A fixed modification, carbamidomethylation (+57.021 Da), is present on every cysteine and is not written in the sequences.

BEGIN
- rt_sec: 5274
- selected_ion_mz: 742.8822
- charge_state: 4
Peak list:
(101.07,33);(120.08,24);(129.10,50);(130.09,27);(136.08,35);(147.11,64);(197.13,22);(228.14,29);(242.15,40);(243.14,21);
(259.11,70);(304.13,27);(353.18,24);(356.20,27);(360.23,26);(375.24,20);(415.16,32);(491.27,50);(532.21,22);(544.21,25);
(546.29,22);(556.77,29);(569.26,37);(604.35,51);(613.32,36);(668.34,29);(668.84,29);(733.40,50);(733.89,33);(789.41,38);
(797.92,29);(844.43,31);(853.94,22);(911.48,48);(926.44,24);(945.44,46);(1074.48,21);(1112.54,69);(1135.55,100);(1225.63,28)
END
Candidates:
1) (ac)-AEAEALYQTKVQQLQISVDQHGDNLK | 90%
PTMs: acetylation on the N-terminus; Molecular formula: C128H206N36O45; Error: +2.0 ppm; Explained intensity: 45%; Backbone bonds with an ion: 8 of 25; Protein match: Keratin, type II cytoskeletal 4 (KRT4, P19013); Residues: 324-349; Species: Homo sapiens
Annotated peaks: 1112.54 y10, 147.11 y1, 129.10 y1-H2O, 911.48 y16++, 789.41 y14-NH3++, 613.32 y11++, 136.08 Imm-Y, 101.07 Imm-Q, 733.89 y13++, 556.77 y10++, 668.84 y12-NH3++, 668.34 y12-H2O++, 797.92 y14++, 1225.63 y11, 130.09 y1-NH3, 356.20 int. VQQ, 926.44 y8, 546.29 y5

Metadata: The specimen is from Homo sapiens. Sample conditions: material: saliva; clinical group: healthy; fraction: 2. Protein digestion was performed with trypsin. Precursors were fragmented using HCD.